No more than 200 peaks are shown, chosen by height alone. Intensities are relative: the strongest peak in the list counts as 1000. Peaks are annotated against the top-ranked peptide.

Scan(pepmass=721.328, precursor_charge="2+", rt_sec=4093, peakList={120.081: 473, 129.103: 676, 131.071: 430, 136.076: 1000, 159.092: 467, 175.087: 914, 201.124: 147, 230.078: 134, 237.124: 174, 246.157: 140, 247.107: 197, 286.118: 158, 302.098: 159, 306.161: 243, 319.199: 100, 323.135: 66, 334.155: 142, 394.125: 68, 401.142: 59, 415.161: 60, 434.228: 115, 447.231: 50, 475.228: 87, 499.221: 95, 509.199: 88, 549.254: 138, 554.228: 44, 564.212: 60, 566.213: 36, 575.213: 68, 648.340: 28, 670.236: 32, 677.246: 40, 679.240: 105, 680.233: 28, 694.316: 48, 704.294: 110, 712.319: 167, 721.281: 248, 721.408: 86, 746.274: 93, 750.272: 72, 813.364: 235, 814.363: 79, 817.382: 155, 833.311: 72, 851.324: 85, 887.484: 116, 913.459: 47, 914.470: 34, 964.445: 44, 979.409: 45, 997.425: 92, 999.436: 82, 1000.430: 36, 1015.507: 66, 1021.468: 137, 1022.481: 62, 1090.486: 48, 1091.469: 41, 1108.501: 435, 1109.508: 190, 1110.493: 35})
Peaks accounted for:
m/z 246.157: y2 +AR
m/z 475.228: y4 +ND
m/z 704.294: y6 +ND
m/z 817.382: y7 +L
m/z 964.445: y8 +F
m/z 1021.468: y9 +G
m/z 1108.501: y10 +S
m/z 334.155: b2 +FW
m/z 1090.486: y10-H2O
m/z 1091.469: y10-NH3
m/z 306.161: a2
m/z 712.319: parent-H2O(2+)
m/z 120.081: imm F
m/z 159.092: imm W
m/z 1022.481: y9+i
m/z 1109.508: y10+i
Best hit: FWSGFLNDNDAR (almost certain)
PTMs: none | Monoisotopic mass: 1440.6422 Da | Cleavages seen: 7 of 11 | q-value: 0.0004 | From protein: Uncharacterized protein (PF3D7_1024500, Q8IJG0) | Protein positions: 182-193

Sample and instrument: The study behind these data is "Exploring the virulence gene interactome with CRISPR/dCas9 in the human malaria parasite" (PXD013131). The sample was prepared from Plasmodium falciparum 3D7. The protease here was trypsin. Note that the data were acquired on Q Exactive HF-X with HCD fragmentation.